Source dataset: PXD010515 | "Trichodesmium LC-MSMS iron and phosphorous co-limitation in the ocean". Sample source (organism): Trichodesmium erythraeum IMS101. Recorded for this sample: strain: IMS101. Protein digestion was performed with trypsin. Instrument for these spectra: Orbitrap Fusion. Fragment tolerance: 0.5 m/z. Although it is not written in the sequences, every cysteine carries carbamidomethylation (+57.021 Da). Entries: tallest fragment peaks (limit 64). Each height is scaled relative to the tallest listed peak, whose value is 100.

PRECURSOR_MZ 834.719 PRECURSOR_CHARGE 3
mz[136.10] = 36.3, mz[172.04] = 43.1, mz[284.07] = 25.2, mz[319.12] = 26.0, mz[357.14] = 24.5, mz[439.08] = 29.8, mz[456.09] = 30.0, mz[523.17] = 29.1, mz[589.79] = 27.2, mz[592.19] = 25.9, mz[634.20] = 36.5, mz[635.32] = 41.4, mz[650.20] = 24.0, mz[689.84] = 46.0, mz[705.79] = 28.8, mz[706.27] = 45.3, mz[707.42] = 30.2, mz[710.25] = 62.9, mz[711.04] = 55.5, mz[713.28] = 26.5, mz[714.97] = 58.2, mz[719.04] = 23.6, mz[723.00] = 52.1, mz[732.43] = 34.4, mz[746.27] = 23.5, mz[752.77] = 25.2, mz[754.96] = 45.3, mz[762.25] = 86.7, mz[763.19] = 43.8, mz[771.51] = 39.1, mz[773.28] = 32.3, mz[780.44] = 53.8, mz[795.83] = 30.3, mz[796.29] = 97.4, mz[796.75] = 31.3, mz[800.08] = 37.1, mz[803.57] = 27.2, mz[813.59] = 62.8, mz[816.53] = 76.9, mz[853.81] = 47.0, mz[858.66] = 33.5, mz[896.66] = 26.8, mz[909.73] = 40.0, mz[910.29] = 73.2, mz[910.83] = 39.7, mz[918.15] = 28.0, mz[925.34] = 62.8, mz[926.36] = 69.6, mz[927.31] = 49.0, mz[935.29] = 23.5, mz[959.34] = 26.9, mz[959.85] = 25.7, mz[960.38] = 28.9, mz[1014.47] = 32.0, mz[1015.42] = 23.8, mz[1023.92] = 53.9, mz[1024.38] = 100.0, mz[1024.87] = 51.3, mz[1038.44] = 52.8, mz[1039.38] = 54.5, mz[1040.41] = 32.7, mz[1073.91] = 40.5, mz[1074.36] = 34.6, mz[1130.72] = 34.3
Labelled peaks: 136.10 immonium Y | 172.04 b2 | 319.12 y3 | 357.14 b4 | 439.08 b5-NH3 | 456.09 b5 | 634.20 y6 | 762.25 y7 | 763.19 y7 isotope | 796.29 y15²⁺ | 853.81 y16²⁺ | 910.29 y17²⁺ | 925.34 y8 | 935.29 b18²⁺ | 959.34 y18²⁺ | 1024.38 y19²⁺ | 1038.44 y9 | 1073.91 y20²⁺ | 1130.72 y21²⁺
Proposed sequence: GNANVEVLDGDGSTILYQSNNSGR plus a sodium ion in place of a proton (+21.982 Da), site not determined
P(correct): 90%
Precursor neutral mass: 2501.135 Da